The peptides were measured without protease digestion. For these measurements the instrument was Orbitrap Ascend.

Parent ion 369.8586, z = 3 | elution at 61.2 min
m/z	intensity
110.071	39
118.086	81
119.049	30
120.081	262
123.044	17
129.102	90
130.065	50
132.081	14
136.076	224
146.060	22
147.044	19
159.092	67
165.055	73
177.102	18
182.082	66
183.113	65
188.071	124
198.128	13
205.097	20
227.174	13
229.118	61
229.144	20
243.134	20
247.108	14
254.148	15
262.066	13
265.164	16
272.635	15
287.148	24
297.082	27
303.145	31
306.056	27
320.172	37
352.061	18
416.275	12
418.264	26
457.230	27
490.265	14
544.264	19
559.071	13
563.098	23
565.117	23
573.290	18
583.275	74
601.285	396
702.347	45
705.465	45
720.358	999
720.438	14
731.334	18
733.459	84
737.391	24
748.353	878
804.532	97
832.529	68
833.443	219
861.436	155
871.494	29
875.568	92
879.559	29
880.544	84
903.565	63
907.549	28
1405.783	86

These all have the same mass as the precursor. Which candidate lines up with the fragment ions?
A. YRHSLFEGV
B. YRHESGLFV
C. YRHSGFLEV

C, sequence YRHSGFLEV. In terms of matched b and y ions, the counts are 6 for A, 4 for B and 9 for C.

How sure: confident
Fragment matches:
110.071 Imm-H
118.086 y1
120.081 Imm-F
136.076 Imm-Y
177.102 int GF-CO
205.097 int GF
229.118 b3²⁺
243.134 int LE
272.635 b4²⁺
303.145 b2-NH3
320.172 b2
457.230 b3
544.264 b4
573.290 a5
583.275 b5-H2O
601.285 b5
720.358 a6
748.353 b6
833.443 a7
861.436 b7